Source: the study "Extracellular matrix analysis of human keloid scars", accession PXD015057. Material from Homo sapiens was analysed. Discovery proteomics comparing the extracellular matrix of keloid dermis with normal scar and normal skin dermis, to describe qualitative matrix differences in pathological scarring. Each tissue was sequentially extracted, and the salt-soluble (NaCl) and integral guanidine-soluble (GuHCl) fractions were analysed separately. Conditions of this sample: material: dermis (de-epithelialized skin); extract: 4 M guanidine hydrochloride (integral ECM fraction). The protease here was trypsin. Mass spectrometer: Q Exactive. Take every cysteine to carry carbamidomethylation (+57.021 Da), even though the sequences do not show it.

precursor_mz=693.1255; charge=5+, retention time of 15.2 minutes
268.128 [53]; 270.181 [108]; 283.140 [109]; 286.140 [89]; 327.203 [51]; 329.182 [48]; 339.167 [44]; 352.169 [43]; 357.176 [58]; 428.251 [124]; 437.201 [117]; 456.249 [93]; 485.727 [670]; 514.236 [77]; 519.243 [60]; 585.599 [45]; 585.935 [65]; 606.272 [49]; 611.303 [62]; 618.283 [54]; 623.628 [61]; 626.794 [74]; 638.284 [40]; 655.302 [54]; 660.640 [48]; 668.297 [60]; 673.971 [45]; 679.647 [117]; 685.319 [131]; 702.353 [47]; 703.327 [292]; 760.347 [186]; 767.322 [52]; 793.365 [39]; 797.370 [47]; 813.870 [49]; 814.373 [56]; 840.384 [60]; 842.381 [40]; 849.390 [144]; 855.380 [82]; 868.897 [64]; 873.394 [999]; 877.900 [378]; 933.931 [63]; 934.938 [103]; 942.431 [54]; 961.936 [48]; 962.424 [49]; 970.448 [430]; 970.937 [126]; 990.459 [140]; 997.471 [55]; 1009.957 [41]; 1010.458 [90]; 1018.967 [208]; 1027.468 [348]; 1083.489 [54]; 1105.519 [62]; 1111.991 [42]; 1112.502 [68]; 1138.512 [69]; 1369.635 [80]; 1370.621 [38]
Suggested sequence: unidentified
Observed mass: 3460.591 Da